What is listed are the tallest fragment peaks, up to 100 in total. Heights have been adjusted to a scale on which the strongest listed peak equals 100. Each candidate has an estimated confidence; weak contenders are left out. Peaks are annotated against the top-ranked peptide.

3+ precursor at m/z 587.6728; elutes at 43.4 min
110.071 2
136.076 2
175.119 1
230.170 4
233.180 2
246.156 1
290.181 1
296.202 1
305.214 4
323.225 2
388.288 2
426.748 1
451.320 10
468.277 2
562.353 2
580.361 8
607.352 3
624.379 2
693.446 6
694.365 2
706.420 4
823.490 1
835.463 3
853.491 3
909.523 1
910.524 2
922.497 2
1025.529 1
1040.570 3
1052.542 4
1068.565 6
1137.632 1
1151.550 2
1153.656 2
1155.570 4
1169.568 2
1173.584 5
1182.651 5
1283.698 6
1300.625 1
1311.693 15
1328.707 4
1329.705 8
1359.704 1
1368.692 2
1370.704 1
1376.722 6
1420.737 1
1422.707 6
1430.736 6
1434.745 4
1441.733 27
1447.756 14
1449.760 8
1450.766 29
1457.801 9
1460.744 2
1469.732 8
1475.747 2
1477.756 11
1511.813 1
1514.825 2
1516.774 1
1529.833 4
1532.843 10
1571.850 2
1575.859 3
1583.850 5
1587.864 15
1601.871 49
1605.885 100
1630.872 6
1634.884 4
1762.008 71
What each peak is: 451.320 is y(1) +K(+304.21), 580.361 is y(2) +E, 693.446 is y(3) +L, 909.523 is y(5) +SE, 1137.632 is y(7) +VE, 468.277 is b(1) +(+304.21)-Y, 624.379 is b(2) +R, 426.748 is b(4)²⁺ +VE, 1068.565 is b(6) +SE, 562.353 is y(2)-H2O, 607.352 is b(2)-NH3, 706.420 is b(3)-NH3, 835.463 is b(4)-NH3, 922.497 is b(5)-NH3, 1040.570 is a(6), 136.076 is Imm-Y, 305.214 is intact tag
Best match: (+304.21)-YRVESELEK(+304.21)
ID confidence: 90%
Modifications: a TMTpro tag on the N-terminus and a TMTpro tag on K9; Calculated monoisotopic mass: 1759.9965 Da; Error: +0.0 ppm; Explained intensity: 11%; Bonds covered: 6 of 8; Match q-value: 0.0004; From protein: IQ motif and Sec7 domain ArfGEF 2 (Iqsec2, A0A8I6GKX8); Protein positions: 1089-1097; Taxon: Rattus norvegicus; Observed mass: 1759.997 Da; Order not shown by the fragments: V3-E4, S5-E6

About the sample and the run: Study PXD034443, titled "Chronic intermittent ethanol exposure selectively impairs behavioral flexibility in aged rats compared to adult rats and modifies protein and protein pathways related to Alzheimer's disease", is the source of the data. Species sampled: Rattus norvegicus. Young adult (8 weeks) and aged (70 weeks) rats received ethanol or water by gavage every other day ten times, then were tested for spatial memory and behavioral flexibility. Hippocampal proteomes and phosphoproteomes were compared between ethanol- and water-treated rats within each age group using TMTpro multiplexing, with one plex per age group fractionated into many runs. Sample details: material: hippocampus; time: young adult (8 weeks old at start); tmt mix: ethanol gavage and water gavage rats; fraction: 22. The protease used was trypsin. Acquired on Q Exactive HF.